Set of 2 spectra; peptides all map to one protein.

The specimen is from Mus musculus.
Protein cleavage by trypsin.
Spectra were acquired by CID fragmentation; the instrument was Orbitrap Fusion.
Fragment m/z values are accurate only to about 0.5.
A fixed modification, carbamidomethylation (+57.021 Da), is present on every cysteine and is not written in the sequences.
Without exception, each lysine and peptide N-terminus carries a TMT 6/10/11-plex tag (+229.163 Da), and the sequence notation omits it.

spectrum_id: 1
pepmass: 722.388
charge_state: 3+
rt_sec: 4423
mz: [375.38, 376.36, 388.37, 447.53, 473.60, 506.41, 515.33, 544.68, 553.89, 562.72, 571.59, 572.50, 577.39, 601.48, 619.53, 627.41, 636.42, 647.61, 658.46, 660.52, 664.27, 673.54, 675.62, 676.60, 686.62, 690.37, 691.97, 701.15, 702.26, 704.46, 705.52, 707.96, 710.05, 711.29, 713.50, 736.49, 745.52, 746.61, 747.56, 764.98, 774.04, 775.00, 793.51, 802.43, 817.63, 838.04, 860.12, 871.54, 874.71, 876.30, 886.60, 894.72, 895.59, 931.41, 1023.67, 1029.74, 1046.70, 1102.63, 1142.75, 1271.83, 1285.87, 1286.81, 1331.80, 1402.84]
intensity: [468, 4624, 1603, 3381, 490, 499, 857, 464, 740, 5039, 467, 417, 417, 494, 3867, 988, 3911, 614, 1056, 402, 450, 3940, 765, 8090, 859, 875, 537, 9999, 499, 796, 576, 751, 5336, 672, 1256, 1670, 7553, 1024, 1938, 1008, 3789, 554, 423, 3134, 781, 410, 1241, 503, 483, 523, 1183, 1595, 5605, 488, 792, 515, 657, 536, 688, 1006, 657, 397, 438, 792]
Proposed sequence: SAPSTPTGTLEFAGGDAK
Conf.: near certain
Alternatives: none close
Annotated peaks: y1 at 376.36, b2 at 388.37, y2 at 447.53, b9-H2O²⁺ at 506.41, b9²⁺ at 515.33, y4-H2O at 601.48, y4 at 619.53, b11-H2O²⁺ at 627.41, b11²⁺ at 636.42, y5-H2O at 658.46, b5 at 673.54, y5 at 676.60, b12-H2O²⁺ at 701.15, b12²⁺ at 710.05, b13-H2O²⁺ at 736.49, b13²⁺ at 745.52, y6 at 747.56, b14-H2O²⁺ at 764.98, b14²⁺ at 774.04, b15-H2O²⁺ at 793.51, b15²⁺ at 802.43, b16²⁺ at 860.12, b7 at 871.54, b17-H2O²⁺ at 886.60, y7 at 894.72, b17²⁺ at 895.59, y8 at 1023.67, b9 at 1029.74, b10 at 1142.75, b11 at 1271.83

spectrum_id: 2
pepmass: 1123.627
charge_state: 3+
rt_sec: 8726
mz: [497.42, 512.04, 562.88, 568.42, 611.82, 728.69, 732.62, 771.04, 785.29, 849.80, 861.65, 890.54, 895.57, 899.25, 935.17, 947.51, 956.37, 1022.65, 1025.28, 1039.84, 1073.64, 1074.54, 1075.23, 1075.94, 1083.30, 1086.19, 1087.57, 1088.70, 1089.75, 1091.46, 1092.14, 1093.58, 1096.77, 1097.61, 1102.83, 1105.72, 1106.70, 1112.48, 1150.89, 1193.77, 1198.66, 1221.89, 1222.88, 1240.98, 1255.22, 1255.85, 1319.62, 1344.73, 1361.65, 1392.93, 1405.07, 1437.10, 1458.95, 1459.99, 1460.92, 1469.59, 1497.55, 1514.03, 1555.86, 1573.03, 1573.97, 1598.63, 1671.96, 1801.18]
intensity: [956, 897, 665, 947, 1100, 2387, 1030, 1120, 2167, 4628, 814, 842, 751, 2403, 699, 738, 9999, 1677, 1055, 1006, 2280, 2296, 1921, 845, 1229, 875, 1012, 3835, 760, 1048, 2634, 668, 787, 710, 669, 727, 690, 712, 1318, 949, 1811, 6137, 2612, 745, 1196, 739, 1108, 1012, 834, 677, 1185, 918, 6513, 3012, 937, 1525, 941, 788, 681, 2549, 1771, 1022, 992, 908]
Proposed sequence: PGLAIGGNIQAPHLEVNPSSVNIEGLEGK
Conf.: near certain
Alternatives: none close
Annotated peaks: b3 at 497.42, b9²⁺ at 512.04, b4 at 568.42, b13²⁺ at 728.69, y5 at 732.62, b14²⁺ at 785.29, b15²⁺ at 849.80, y6 at 861.65, b16²⁺ at 899.25, b17²⁺ at 956.37, b9 at 1022.65, y18²⁺ at 1074.54, y8 at 1088.70, y8 M+1 at 1089.75, b10 at 1150.89, b11 at 1221.89, b11 M+1 at 1222.88, b24²⁺ at 1319.62, y26²⁺ at 1437.10, y12 at 1458.95, y12 M+1 at 1459.99, b28²⁺ at 1497.55, y13 at 1573.03, y13 M+1 at 1573.97, y14 at 1671.96, y15 at 1801.18

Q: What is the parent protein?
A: AHNAK nucleoprotein (Ahnak, E9Q616).